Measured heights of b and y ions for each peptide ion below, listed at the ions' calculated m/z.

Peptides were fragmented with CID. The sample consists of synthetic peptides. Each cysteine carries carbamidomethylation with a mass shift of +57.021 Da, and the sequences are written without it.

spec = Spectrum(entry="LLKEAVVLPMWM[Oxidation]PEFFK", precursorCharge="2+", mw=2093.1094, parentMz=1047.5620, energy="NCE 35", peakList=[(1948.011,0.01,"b(16)"),(1800.943,0.01,"b(15)"),(1739.854,0.02,"y(14)"),(1653.874,0.01,"b(14)"),(1610.811,0.04,"y(13)"),(1539.774,0.05,"y(12)"),(1524.832,0.01,"b(13)"),(1440.705,0.23,"y(11)"),(1427.779,0.07,"b(12)"),(1341.637,0.35,"y(10)"),(1280.744,0.03,"b(11)"),(1228.553,1.00,"y(9)"),(1131.500,0.02,"y(8)"),(1094.664,0.03,"b(10)"),(1000.460,0.06,"y(7)"),(963.624,0.02,"b(9)"),(934.478,0.08,"y(15)(2+)"),(870.430,0.01,"y(14)(2+)"),(866.571,0.63,"b(8)"),(827.441,0.01,"b(14)(2+)"),(814.380,0.04,"y(6)"),(770.391,0.01,"y(12)(2+)"),(753.487,0.21,"b(7)"),(720.856,0.01,"y(11)(2+)"),(714.393,0.01,"b(12)(2+)"),(671.322,0.01,"y(10)(2+)"),(667.345,0.08,"y(5)"),(654.419,0.13,"b(6)"),(570.292,0.01,"y(4)"),(566.254,0.01,"y(8)(2+)"),(555.350,0.04,"b(5)"),(484.313,0.05,"b(4)"),(482.315,0.01,"b(9)(2+)"),(441.250,0.01,"y(3)"),(355.270,0.01,"b(3)"),(294.181,0.01,"y(2)")])

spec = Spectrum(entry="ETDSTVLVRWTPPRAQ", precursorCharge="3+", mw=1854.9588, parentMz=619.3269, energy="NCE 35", peakList=[(1482.759,0.01,"b(13)"),(1288.653,0.01,"b(11)"),(1187.605,0.01,"b(10)"),(1110.617,0.01,"y(9)"),(1011.548,0.01,"y(8)"),(1001.526,0.01,"b(9)"),(863.965,0.02,"y(15)(2+)"),(855.452,0.20,"b(15)(2+)"),(855.447,0.20,"y(7)"),(845.425,0.04,"b(8)"),(819.934,0.11,"b(14)(2+)"),(813.442,0.46,"y(14)(2+)"),(755.928,0.07,"y(13)(2+)"),(746.357,0.02,"b(7)"),(712.412,0.13,"y(12)(2+)"),(693.357,0.04,"b(12)(2+)"),(669.368,0.07,"y(6)"),(661.888,0.11,"y(11)(2+)"),(644.830,0.13,"b(11)(2+)"),(633.273,0.01,"b(6)"),(612.354,0.28,"y(10)(2+)"),(594.306,0.02,"b(10)(2+)"),(568.320,1.00,"y(5)"),(555.812,0.24,"y(9)(2+)"),(534.204,0.02,"b(5)"),(506.278,0.30,"y(8)(2+)"),(501.267,0.03,"b(9)(2+)"),(471.267,0.07,"y(4)"),(433.157,0.01,"b(4)"),(428.227,0.01,"y(7)(2+)"),(374.215,0.01,"y(3)"),(346.124,0.01,"b(3)"),(335.188,0.01,"y(6)(2+)"),(284.664,0.11,"y(5)(2+)"),(236.137,0.01,"y(4)(2+)"),(231.098,0.01,"b(2)"),(218.114,0.02,"y(2)")])

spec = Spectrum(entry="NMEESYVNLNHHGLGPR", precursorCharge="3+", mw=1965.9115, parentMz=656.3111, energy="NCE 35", peakList=[(1213.655,0.01,"y(11)"),(1114.586,0.02,"y(10)"),(1080.467,0.04,"b(9)"),(1000.544,0.05,"y(9)"),(967.383,0.03,"b(8)"),(887.459,0.05,"y(8)"),(853.340,1.00,"b(7)"),(848.381,0.05,"b(15)(2+)"),(819.870,0.08,"b(14)(2+)"),(763.328,0.07,"b(13)(2+)"),(754.271,0.17,"b(6)"),(734.817,0.11,"b(12)(2+)"),(666.288,0.07,"b(11)(2+)"),(636.358,0.37,"y(6)"),(591.208,0.34,"b(5)"),(557.797,0.40,"y(10)(2+)"),(504.176,0.17,"b(4)"),(500.775,0.33,"y(9)(2+)"),(499.299,0.17,"y(5)"),(444.233,0.19,"y(8)(2+)"),(442.277,0.07,"y(4)"),(387.212,0.05,"y(7)(2+)"),(375.133,0.52,"b(3)"),(329.193,0.06,"y(3)"),(318.682,0.02,"y(6)(2+)"),(272.172,0.01,"y(2)"),(250.153,0.03,"y(5)(2+)"),(246.091,0.47,"b(2)")])

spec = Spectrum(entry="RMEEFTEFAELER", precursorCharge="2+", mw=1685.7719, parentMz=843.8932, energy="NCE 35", peakList=[(1530.678,0.23,"y(12)"),(1512.667,0.56,"b(12)"),(1399.638,0.12,"y(11)"),(1383.625,0.17,"b(11)"),(1270.595,1.00,"y(10)"),(1270.541,1.00,"b(10)"),(1141.552,0.71,"y(9)"),(1141.498,0.71,"b(9)"),(1070.461,0.21,"b(8)"),(994.484,0.18,"y(8)"),(923.393,0.51,"b(7)"),(893.436,0.07,"y(7)"),(794.350,0.08,"b(6)"),(764.394,0.56,"y(6)"),(700.322,0.05,"y(11)(2+)"),(693.302,0.10,"b(5)"),(692.316,0.03,"b(11)(2+)"),(635.801,0.06,"y(10)(2+)"),(617.325,0.05,"y(5)"),(571.280,0.05,"y(9)(2+)"),(571.253,0.05,"b(9)(2+)"),(546.288,0.33,"y(4)"),(546.234,0.33,"b(4)"),(535.734,0.04,"b(8)(2+)"),(497.746,0.01,"y(8)(2+)"),(462.200,0.01,"b(7)(2+)"),(447.222,0.01,"y(7)(2+)"),(417.246,0.51,"y(3)"),(417.191,0.51,"b(3)"),(397.679,0.01,"b(6)(2+)"),(304.162,0.03,"y(2)"),(288.149,0.05,"b(2)")])

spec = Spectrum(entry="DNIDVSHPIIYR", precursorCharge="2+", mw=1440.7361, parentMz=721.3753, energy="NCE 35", peakList=[(1267.632,0.05,"b(11)"),(1212.674,0.02,"y(10)"),(1104.568,0.08,"b(10)"),(1099.589,0.29,"y(9)"),(991.484,0.06,"b(9)"),(984.562,0.22,"y(8)"),(885.494,0.83,"y(7)"),(878.400,0.01,"b(8)"),(798.462,0.39,"y(6)"),(781.348,0.19,"b(7)"),(663.862,0.41,"y(11)(2+)"),(661.403,1.00,"y(5)"),(644.289,0.09,"b(6)"),(634.320,0.01,"b(11)(2+)"),(606.840,0.23,"y(10)(2+)"),(564.350,0.03,"y(4)"),(557.257,0.10,"b(5)"),(552.788,0.01,"b(10)(2+)"),(550.298,0.23,"y(9)(2+)"),(496.246,0.01,"b(9)(2+)"),(492.785,0.11,"y(8)(2+)"),(458.188,0.15,"b(4)"),(451.266,0.11,"y(3)"),(443.251,0.03,"y(7)(2+)"),(399.735,0.03,"y(6)(2+)"),(391.177,0.02,"b(7)(2+)"),(343.161,0.06,"b(3)"),(338.182,0.10,"y(2)"),(230.077,0.11,"b(2)")])

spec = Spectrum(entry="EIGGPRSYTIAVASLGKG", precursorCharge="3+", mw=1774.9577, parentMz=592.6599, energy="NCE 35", peakList=[(1402.733,0.01,"b(14)"),(1315.700,0.01,"b(13)"),(1244.663,0.01,"b(12)"),(1145.595,0.02,"b(11)"),(1074.558,0.02,"b(10)"),(961.474,0.06,"b(9)"),(916.546,0.04,"y(10)"),(860.426,0.03,"b(8)"),(850.970,0.16,"b(17)(2+)"),(823.965,0.03,"y(17)(2+)"),(815.499,0.08,"y(9)"),(786.923,0.17,"b(16)(2+)"),(767.423,1.00,"y(16)(2+)"),(758.412,0.27,"b(15)(2+)"),(738.912,0.06,"y(15)(2+)"),(710.401,0.05,"y(14)(2+)"),(702.414,0.50,"y(8)"),(697.363,0.03,"b(7)"),(658.354,0.27,"b(13)(2+)"),(631.377,0.41,"y(7)"),(622.835,0.26,"b(12)(2+)"),(610.331,0.03,"b(6)"),(583.824,0.40,"y(12)(2+)"),(573.301,0.52,"b(11)(2+)"),(540.308,0.10,"y(11)(2+)"),(532.309,0.55,"y(6)"),(481.241,0.08,"b(9)(2+)"),(461.272,0.42,"y(5)"),(454.230,0.01,"b(5)"),(430.717,0.02,"b(8)(2+)"),(408.253,0.04,"y(9)(2+)"),(374.240,0.12,"y(4)"),(357.177,0.02,"b(4)"),(351.711,0.07,"y(8)(2+)"),(349.185,0.01,"b(7)(2+)"),(316.192,0.04,"y(7)(2+)"),(305.669,0.01,"b(6)(2+)"),(300.155,0.03,"b(3)"),(261.156,0.18,"y(3)"),(243.134,0.11,"b(2)"),(231.140,0.01,"y(5)(2+)"),(204.134,0.04,"y(2)")])

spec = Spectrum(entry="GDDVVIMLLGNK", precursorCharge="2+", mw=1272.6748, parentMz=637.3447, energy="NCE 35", peakList=[(1127.577,0.11,"b(11)"),(1101.634,0.03,"y(10)"),(1013.534,0.22,"b(10)"),(986.607,0.05,"y(9)"),(956.512,1.00,"b(9)"),(887.538,0.70,"y(8)"),(843.428,0.55,"b(8)"),(788.470,0.91,"y(7)"),(730.344,0.43,"b(7)"),(675.386,0.53,"y(6)"),(608.834,0.73,"y(11)(2+)"),(599.304,0.82,"b(6)"),(551.320,0.04,"y(10)(2+)"),(544.345,0.41,"y(5)"),(486.219,0.63,"b(5)"),(444.273,0.01,"y(8)(2+)"),(431.261,0.48,"y(4)"),(387.151,0.26,"b(4)"),(338.197,0.01,"y(6)(2+)"),(318.177,0.60,"y(3)"),(288.083,0.12,"b(3)"),(261.156,0.11,"y(2)")])

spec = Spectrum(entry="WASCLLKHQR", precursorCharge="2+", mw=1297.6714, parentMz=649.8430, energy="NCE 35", peakList=[(1124.567,0.12,"b(9)"),(1112.599,0.03,"y(9)"),(1041.562,0.28,"y(8)"),(996.508,0.02,"b(8)"),(954.530,0.13,"y(7)"),(859.449,0.13,"b(7)"),(794.500,0.18,"y(6)"),(731.354,0.20,"b(6)"),(681.415,0.39,"y(5)"),(618.270,0.23,"b(5)"),(568.331,0.55,"y(4)"),(562.787,0.03,"b(9)(2+)"),(556.803,0.34,"y(9)(2+)"),(521.285,1.00,"y(8)(2+)"),(505.186,0.03,"b(4)"),(477.769,0.11,"y(7)(2+)"),(440.236,0.99,"y(3)"),(430.228,0.01,"b(7)(2+)"),(397.753,0.01,"y(6)(2+)"),(345.156,0.07,"b(3)"),(341.211,0.02,"y(5)(2+)"),(303.178,0.19,"y(2)"),(258.124,0.08,"b(2)")])

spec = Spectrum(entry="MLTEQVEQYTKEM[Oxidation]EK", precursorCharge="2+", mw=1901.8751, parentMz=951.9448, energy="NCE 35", peakList=[(1771.842,0.01,"y(14)"),(1756.777,0.13,"b(14)"),(1658.758,0.08,"y(13)"),(1627.734,0.11,"b(13)"),(1557.710,0.06,"y(12)"),(1480.699,0.33,"b(12)"),(1428.667,0.19,"y(11)"),(1351.656,0.08,"b(11)"),(1300.609,0.54,"y(10)"),(1223.561,0.15,"b(10)"),(1201.541,0.96,"y(9)"),(1122.514,0.23,"b(9)"),(1072.498,0.44,"y(8)"),(959.450,0.09,"b(8)"),(944.439,0.29,"y(7)"),(886.425,0.19,"y(14)(2+)"),(878.892,0.13,"b(14)(2+)"),(831.392,0.25,"b(7)"),(829.883,1.00,"y(13)(2+)"),(814.371,0.10,"b(13)(2+)"),(781.376,0.50,"y(6)"),(779.359,0.27,"y(12)(2+)"),(740.853,0.06,"b(12)(2+)"),(714.837,0.30,"y(11)(2+)"),(702.349,0.26,"b(6)"),(680.328,0.30,"y(5)"),(676.332,0.01,"b(11)(2+)"),(650.808,0.04,"y(10)(2+)"),(603.281,0.14,"b(5)"),(601.274,0.04,"y(9)(2+)"),(552.233,0.31,"y(4)"),(475.222,0.07,"b(4)"),(423.191,0.19,"y(3)"),(346.180,0.07,"b(3)"),(276.155,0.02,"y(2)")])

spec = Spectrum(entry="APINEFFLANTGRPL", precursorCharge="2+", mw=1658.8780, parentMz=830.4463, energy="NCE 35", peakList=[(1491.795,0.04,"y(13)"),(1431.738,0.49,"b(13)"),(1378.711,0.16,"y(12)"),(1275.637,0.03,"b(12)"),(1264.668,0.12,"y(11)"),(1218.615,0.06,"b(11)"),(1135.626,0.38,"y(10)"),(1117.568,0.08,"b(10)"),(1003.525,0.15,"b(9)"),(988.557,0.39,"y(9)"),(932.488,0.18,"b(8)"),(841.489,0.40,"y(8)"),(819.404,0.07,"b(7)"),(794.928,0.09,"y(14)(2+)"),(764.899,0.23,"b(14)(2+)"),(746.401,0.02,"y(13)(2+)"),(728.405,0.57,"y(7)"),(716.373,1.00,"b(13)(2+)"),(672.335,0.10,"b(6)"),(657.368,0.39,"y(6)"),(632.838,0.01,"y(11)(2+)"),(568.317,0.01,"y(10)(2+)"),(543.325,0.19,"y(5)"),(525.267,0.13,"b(5)"),(442.277,0.14,"y(4)"),(421.248,0.01,"y(8)(2+)"),(396.224,0.04,"b(4)"),(385.256,0.04,"y(3)"),(282.181,0.01,"b(3)")])

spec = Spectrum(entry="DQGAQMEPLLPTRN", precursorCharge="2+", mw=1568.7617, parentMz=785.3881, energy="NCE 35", peakList=[(1437.715,0.01,"b(13)"),(1326.683,0.03,"y(12)"),(1281.614,0.01,"b(12)"),(1269.662,0.01,"y(11)"),(1198.625,0.06,"y(10)"),(1180.567,0.01,"b(11)"),(1083.514,0.83,"b(10)"),(1070.566,0.10,"y(9)"),(970.430,0.11,"b(9)"),(939.526,0.15,"y(8)"),(857.346,0.01,"b(8)"),(810.483,0.44,"y(7)"),(760.293,0.22,"b(7)"),(727.875,0.04,"y(13)(2+)"),(719.361,0.11,"b(13)(2+)"),(713.430,0.01,"y(6)"),(663.845,0.02,"y(12)(2+)"),(635.335,0.01,"y(11)(2+)"),(631.250,0.06,"b(6)"),(600.346,0.16,"y(5)"),(599.816,0.02,"y(10)(2+)"),(500.210,0.03,"b(5)"),(487.262,1.00,"y(4)"),(470.267,0.09,"y(8)(2+)"),(405.745,0.01,"y(7)(2+)"),(390.210,0.01,"y(3)"),(372.151,0.02,"b(4)"),(301.114,0.02,"b(3)"),(289.162,0.01,"y(2)"),(244.093,0.01,"b(2)")])